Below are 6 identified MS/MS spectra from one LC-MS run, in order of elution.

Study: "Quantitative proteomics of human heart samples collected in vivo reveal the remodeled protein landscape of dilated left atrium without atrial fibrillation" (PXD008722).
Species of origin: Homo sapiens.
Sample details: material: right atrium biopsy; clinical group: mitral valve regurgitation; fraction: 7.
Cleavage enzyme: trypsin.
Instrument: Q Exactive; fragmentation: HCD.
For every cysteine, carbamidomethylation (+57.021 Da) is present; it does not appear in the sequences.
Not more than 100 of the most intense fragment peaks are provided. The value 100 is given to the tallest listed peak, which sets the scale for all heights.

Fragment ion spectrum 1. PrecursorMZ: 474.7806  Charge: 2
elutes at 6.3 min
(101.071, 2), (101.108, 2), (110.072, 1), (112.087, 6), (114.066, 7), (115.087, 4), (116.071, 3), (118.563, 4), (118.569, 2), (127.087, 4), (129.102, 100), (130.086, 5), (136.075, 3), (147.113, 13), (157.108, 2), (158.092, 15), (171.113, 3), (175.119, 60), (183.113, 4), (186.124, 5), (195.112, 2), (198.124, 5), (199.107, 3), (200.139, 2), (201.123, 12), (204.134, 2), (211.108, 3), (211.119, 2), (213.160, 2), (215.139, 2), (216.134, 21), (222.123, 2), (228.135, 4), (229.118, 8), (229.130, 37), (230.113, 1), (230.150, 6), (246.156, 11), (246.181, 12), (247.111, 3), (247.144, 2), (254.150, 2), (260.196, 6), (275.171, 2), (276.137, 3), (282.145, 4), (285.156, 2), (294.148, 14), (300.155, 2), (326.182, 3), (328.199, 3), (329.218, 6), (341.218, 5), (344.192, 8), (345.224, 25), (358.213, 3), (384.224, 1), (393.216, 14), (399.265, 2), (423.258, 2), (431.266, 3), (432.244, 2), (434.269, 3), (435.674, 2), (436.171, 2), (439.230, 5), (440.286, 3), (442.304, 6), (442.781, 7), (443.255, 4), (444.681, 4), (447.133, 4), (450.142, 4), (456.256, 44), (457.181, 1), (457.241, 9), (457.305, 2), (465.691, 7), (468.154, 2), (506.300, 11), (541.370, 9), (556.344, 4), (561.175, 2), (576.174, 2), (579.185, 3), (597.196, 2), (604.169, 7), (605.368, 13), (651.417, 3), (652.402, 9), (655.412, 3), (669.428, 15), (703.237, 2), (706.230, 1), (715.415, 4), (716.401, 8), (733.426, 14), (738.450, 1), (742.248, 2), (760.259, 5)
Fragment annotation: 101.071 Q immonium | 101.108 K immonium | 129.102 y1-H2O+ | 130.086 y1-NH3+ | 147.113 y1+ | 198.124 b2-H2O+ | 199.107 b2-NH3+ | 216.134 b2+ | 230.150 y2-CH4SO+ | 276.137 y2-H2O+ | 294.148 y2+ | 326.182 b3-H2O+ | 329.218 y3-CH4SO+ | 344.192 b3+ | 393.216 y3+ | 399.265 y7-CH4SO++ | 431.266 y7++ | 442.304 y4-CH4SO+ | 442.781 parent-CH4SO++ | 506.300 y4+ | 541.370 y5-CH4SO+ | 556.344 b5+ | 605.368 y5+ | 655.412 b6+ | 669.428 y6-CH4SO+ | 716.401 y6-NH3+ | 733.426 y6+ | 738.450 b7-CH4SO+
Likeliest peptide: SKQVIVM[Oxidation]K
Reliability: very strong
Calculated mass: 947.5474 Da
Precursor mass error: -0.8 ppm
Protein match: NAD(P) transhydrogenase, mitochondrial (NNT, Q13423)
Protein's organism: Homo sapiens

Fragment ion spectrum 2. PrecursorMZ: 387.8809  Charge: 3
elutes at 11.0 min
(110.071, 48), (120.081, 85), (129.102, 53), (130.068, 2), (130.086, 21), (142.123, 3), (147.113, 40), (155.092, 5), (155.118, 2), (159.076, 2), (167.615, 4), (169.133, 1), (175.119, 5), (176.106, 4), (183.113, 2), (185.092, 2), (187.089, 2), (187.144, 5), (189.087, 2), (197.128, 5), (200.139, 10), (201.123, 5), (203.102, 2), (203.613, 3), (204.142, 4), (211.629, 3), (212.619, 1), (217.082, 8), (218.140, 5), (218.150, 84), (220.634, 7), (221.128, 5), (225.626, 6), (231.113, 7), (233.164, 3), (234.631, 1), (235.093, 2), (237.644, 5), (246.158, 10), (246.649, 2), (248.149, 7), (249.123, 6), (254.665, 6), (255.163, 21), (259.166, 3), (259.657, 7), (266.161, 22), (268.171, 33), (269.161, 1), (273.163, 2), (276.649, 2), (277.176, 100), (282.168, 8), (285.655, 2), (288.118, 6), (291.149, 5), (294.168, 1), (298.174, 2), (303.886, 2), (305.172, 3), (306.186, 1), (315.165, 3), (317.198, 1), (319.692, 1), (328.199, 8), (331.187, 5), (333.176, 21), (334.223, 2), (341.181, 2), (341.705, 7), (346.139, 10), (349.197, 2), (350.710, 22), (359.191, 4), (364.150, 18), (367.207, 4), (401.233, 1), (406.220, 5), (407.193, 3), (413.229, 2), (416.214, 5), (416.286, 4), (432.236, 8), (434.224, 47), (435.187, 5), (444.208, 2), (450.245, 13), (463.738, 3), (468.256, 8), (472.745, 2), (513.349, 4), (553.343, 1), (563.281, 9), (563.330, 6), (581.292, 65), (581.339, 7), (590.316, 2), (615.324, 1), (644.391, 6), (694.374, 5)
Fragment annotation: 110.071 H immonium | 120.081 F immonium | 129.102 y1-H2O+ | 130.086 y1-NH3+ | 147.113 y1+ | 185.092 int. TT-H2O | 189.087 int. TD-CO | 200.139 y2-H2O+ | 201.123 y2-NH3+ | 203.102 int. TT | 217.082 int. TD | 218.150 y2+ | 221.128 int. FT-CO | 225.626 b4-H2O++ | 231.113 int. FT-H2O | 234.631 b4++ | 248.149 b2-H2O+ | 249.123 int. FT | 266.161 b2+ | 282.168 b5-H2O++ | 288.118 int. TDA | 291.149 y5++ | 315.165 y3-H2O+ | 333.176 y3+ | 346.139 int. FTD-H2O | 349.197 b3-H2O+ | 364.150 int. FTD | 367.207 b3+ | 416.214 y4-H2O+ | 434.224 y4+ | 435.187 int. FTDA | 450.245 b4-H2O+ | 463.738 b8-H2O++ | 468.256 b4+ | 472.745 b8++ | 553.343 a5+ | 563.281 y5-H2O+ | 563.330 b5-H2O+ | 581.292 y5+ | 581.339 b5+ | 694.374 y6+
Likeliest peptide: HKTTIFTDAK
Reliability: very strong
Calculated mass: 1160.6190 Da
Precursor mass error: +1.6 ppm
Protein match: Elongin-B (ELOB, Q15370)
Protein's organism: Homo sapiens

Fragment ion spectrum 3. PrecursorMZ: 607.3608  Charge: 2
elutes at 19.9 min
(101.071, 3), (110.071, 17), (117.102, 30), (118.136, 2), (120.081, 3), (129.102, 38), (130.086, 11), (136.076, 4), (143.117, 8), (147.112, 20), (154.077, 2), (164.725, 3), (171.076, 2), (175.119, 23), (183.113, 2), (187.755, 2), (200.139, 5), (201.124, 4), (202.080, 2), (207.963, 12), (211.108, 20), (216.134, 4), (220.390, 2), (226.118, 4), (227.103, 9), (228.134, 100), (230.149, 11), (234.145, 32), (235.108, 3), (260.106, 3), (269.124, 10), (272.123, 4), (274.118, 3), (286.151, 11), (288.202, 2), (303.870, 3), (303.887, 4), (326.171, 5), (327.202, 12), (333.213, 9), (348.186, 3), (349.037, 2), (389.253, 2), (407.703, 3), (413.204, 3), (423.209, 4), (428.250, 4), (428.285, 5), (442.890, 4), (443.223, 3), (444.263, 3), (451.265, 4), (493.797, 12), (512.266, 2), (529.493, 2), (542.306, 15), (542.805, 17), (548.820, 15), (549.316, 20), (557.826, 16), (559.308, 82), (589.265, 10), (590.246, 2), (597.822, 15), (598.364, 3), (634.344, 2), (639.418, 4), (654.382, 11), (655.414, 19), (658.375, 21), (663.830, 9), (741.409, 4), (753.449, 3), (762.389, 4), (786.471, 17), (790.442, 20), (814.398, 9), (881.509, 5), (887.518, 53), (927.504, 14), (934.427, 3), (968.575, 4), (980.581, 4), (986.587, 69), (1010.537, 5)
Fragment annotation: 101.071 Q immonium | 129.102 y1-H2O+ | 130.086 y1-NH3+ | 147.112 y1+ | 183.113 int. VT-H2O | 200.139 a2+ | 201.124 int. VT | 211.108 b2-NH3+ | 216.134 y2-H2O+ | 227.103 int. PE | 228.134 b2+ | 230.149 int. TK | 234.145 y2+ | 326.171 int. VPE | 327.202 b3+ | 333.213 y3+ | 413.204 int. PEVS | 428.250 b4+ | 428.285 int. VTKV | 444.263 y8++ | 493.797 y9++ | 548.820 y10-H2O++ | 549.316 y10-NH3++ | 557.826 y10++ | 559.308 y5+ | 655.414 b6+ | 658.375 y6+ | 786.471 y7+ | 881.509 b8+ | 887.518 y8+ | 968.575 y9-H2O+ | 980.581 b9+ | 986.587 y9+
Likeliest peptide: VQVTKVPEVSK
Reliability: very strong
Calculated mass: 1212.7078 Da
Precursor mass error: -0.6 ppm
Protein match: Titin (TTN, Q8WZ42)
Protein's organism: Homo sapiens

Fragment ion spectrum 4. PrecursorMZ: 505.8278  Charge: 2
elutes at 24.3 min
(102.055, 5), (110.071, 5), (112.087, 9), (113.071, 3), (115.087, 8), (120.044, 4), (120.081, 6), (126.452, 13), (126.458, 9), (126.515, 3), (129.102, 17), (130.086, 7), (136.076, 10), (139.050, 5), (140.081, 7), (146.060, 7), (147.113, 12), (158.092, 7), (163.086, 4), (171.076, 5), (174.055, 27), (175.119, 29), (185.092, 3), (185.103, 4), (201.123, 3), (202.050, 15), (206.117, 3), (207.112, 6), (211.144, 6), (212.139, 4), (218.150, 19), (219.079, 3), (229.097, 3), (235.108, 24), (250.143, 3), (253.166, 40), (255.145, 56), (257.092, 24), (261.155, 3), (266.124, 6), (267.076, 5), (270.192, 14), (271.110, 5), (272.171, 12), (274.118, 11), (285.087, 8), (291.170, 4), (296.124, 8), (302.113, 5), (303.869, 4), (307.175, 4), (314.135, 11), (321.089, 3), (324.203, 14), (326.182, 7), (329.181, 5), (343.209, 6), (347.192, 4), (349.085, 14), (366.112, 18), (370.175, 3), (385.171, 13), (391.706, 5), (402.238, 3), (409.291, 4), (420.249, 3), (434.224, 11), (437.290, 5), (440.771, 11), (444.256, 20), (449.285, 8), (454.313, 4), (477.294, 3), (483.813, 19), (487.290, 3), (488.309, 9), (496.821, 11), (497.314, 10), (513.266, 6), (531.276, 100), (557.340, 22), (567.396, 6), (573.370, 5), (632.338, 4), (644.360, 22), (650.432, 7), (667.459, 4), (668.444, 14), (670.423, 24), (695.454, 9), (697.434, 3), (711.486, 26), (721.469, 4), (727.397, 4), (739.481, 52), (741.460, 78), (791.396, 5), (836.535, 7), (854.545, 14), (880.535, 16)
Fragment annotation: 112.087 R-NH3 immonium | 158.092 y1-NH3+ | 175.119 y1+ | 253.166 b2-NH3+ | 255.145 y2-NH3+ | 270.192 b2+ | 272.171 y2+ | 324.203 b3-NH3+ | 326.182 y3-NH3+ | 343.209 y3+ | 437.290 b4-NH3+ | 440.771 y8-NH3++ | 444.256 y4+ | 449.285 y8++ | 454.313 b4+ | 496.821 parent-H2O++ | 497.314 parent-NH3++ | 557.340 y5+ | 567.396 b5+ | 650.432 b6-H2O+ | 668.444 b6+ | 670.423 y6+ | 711.486 a7+ | 721.469 b7-H2O+ | 739.481 b7+ | 741.460 y7+ | 836.535 b8+ | 880.535 y8-NH3+
Likeliest peptide: LRALLTAPR
Reliability: very strong
Calculated mass: 1009.6396 Da
Precursor mass error: +1.4 ppm
Protein match: Natriuretic peptides A (NPPA, P01160)
Protein's organism: Homo sapiens

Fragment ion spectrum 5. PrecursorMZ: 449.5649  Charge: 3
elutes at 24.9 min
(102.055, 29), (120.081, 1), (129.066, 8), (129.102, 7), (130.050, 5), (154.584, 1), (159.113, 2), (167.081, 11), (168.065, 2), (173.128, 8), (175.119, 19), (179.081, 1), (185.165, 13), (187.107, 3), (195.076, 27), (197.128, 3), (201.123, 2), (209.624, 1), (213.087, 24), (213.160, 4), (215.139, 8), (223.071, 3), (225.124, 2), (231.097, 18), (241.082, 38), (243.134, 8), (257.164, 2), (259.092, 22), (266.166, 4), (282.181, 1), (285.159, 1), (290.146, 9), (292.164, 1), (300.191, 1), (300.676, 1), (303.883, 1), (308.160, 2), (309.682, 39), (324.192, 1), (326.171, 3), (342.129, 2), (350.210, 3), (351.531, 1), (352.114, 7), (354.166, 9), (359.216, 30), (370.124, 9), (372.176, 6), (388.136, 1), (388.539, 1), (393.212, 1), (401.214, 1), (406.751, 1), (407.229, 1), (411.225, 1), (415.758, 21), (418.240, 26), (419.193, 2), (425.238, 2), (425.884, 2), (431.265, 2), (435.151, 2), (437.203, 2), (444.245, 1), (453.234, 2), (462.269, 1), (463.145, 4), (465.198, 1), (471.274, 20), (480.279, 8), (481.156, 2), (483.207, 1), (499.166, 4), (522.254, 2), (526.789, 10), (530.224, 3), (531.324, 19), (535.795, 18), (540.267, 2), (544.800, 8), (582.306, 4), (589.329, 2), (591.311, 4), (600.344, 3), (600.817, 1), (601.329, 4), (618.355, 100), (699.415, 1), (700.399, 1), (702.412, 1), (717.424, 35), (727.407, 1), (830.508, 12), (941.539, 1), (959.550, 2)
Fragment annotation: 102.055 a1+ | 159.113 int. VS-CO | 173.128 int. SL-CO | 175.119 y1+ | 185.165 int. LV-CO | 187.107 int. VS | 201.123 int. SL | 209.624 y3++ | 213.160 int. LV | 215.139 int. EL-CO | 225.124 int. EL-H2O | 231.097 a2+ | 241.082 b2-H2O+ | 243.134 int. EL | 259.092 b2+ | 266.166 y4++ | 282.181 int. LVS-H2O | 290.146 y2+ | 300.191 int. LVS | 300.676 y5-H2O++ | 309.682 y5++ | 350.210 y6-H2O++ | 354.166 int. EEL-H2O | 359.216 y6++ | 370.124 b3-H2O+ | 372.176 int. EEL | 388.136 b3+ | 401.214 y3-NH3+ | 406.751 y7-H2O++ | 415.758 y7++ | 418.240 y3+ | 444.245 int. SLKD | 471.274 y8-H2O++ | 480.279 y8++ | 499.166 b4-H2O+ | 531.324 y4+ | 535.795 y9-H2O++ | 544.800 y9++ | 600.344 y5-H2O+ | 601.329 y5-NH3+ | 618.355 y5+ | 699.415 y6-H2O+ | 700.399 y6-NH3+ | 717.424 y6+ | 830.508 y7+ | 941.539 y8-H2O+ | 959.550 y8+
Likeliest peptide: EEEELVSLKDR
Reliability: very strong
Calculated mass: 1345.6725 Da
Precursor mass error: +0.3 ppm
Protein match: Troponin T, cardiac muscle (TNNT2, P45379)
Protein's organism: Homo sapiens

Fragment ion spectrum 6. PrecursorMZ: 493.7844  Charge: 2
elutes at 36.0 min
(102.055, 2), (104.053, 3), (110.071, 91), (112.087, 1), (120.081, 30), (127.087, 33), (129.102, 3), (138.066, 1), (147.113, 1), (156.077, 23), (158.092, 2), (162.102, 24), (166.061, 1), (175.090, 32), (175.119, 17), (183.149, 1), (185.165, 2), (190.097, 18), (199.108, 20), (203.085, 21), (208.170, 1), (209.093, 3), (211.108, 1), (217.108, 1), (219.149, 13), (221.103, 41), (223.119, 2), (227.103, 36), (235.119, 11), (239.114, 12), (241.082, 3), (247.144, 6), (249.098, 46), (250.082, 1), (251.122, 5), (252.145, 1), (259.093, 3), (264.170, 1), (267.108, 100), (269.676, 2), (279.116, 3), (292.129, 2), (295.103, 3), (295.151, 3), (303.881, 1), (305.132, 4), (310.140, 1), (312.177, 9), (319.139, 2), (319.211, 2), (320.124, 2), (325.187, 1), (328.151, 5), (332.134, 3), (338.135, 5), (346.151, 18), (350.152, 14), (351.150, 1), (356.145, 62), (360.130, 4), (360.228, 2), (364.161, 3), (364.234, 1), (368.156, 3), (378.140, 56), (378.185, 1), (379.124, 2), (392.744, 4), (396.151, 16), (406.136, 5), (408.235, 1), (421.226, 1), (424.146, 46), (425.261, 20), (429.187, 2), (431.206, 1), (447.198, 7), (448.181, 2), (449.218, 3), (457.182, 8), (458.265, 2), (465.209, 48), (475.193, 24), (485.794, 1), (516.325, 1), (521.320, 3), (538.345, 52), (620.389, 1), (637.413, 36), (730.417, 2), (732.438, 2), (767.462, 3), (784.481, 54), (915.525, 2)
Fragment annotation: 104.053 M immonium | 110.071 H immonium | 112.087 R-NH3 immonium | 120.081 F immonium | 158.092 y1-NH3+ | 175.090 a2+ | 175.119 y1+ | 203.085 b2+ | 269.676 y4++ | 295.151 y2-NH3+ | 312.177 y2+ | 319.211 y5++ | 350.152 b3+ | 360.228 int. FVL | 364.234 int. LLH | 378.185 int. MFV | 392.744 y6++ | 408.235 y3-NH3+ | 421.226 a4+ | 425.261 y3+ | 431.206 b4-H2O+ | 449.218 b4+ | 458.265 y7++ | 521.320 y4-NH3+ | 538.345 y4+ | 620.389 y5-NH3+ | 637.413 y5+ | 767.462 y6-NH3+ | 784.481 y6+ | 915.525 y7+
Likeliest peptide: AMFVLLHR
Reliability: very strong
Calculated mass: 985.5531 Da
Precursor mass error: +1.1 ppm
Protein match: Ryanodine receptor 2 (RYR2, Q92736)
Protein's organism: Homo sapiens